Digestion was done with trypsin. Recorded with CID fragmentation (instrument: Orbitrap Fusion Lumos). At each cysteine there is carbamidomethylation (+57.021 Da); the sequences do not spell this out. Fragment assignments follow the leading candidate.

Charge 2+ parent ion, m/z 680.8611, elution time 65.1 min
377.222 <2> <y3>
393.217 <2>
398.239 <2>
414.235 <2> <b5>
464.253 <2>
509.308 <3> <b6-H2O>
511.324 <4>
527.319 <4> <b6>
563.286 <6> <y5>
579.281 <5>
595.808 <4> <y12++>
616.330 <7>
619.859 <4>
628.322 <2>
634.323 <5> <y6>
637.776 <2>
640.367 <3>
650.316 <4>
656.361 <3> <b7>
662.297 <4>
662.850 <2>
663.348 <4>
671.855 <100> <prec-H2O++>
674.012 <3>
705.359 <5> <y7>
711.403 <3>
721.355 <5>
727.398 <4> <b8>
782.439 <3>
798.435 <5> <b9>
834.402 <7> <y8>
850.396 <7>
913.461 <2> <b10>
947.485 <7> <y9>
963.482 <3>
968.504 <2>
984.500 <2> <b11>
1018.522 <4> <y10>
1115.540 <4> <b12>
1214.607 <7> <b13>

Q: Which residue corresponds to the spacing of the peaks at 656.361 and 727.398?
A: Delta = 71.037; match: alanine (A) (residue mass 71.037).

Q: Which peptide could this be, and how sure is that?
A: GLTAAIEAADAMVK
ID confidence: almost certain, 99%

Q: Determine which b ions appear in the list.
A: b5, b6, b7, b8, b9, b10, b11, b12 and b13.

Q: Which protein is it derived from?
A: Bacterial microcompartment shell protein PduA (pduA, P0A1C7, Salmonella typhimurium), residues 13 to 26 (shared; other genes: 3).